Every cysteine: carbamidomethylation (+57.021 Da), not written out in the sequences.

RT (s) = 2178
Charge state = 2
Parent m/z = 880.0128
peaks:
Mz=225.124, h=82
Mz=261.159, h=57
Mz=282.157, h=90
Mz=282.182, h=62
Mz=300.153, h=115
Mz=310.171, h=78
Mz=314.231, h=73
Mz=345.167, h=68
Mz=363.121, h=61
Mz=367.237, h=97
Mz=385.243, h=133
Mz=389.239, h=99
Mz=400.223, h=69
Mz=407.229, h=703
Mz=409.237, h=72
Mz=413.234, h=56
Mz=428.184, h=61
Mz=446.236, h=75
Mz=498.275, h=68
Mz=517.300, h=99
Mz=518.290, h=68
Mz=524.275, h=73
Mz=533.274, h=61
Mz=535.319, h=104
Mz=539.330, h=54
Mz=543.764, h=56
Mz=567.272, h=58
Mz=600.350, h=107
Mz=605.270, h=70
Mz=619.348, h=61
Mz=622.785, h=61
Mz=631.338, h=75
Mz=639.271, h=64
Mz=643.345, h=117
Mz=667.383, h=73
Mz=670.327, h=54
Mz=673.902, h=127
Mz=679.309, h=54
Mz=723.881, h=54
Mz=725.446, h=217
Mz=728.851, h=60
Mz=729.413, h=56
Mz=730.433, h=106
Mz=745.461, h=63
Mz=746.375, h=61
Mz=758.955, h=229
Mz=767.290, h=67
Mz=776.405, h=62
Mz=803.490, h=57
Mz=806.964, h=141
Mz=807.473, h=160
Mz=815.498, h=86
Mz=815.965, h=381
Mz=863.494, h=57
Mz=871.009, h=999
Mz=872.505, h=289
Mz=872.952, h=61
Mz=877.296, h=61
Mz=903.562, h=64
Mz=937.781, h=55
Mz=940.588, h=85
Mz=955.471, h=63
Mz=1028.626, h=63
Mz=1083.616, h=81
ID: ELGLFANIRPIKPYK, 0.99
Mods: none
Theoretical neutral mass: 1758.0192 Da
Precursor error: -4.6 ppm
Matched intensity: 48%
Measured neutral mass: 1758.011 Da
Stretches of unproven order: F5-A6, N7-R9, P10-I11
Ion assignments: b2-H2O (225.12), int LF (261.16), b3 (300.15), y2 (310.17), a4 (385.24), y3 (407.23), b4 (413.23), y4-NH3 (518.29), y4 (535.32), b6 (631.34), y11^2 (673.90), b13^2 (725.45), y12^2 (730.43), y6 (745.46), y13^2 (758.96), b14^2 (806.96), y14^2 (815.50), precursor-H2O^2 (871.01)

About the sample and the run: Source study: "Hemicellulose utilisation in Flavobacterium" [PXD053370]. Sample origin: Flavobacterium sp. F52. Recorded for this sample: material: whole cells; medium: minimal A medium with glucose. Digestion protease: trypsin. Instrument | Orbitrap Fusion.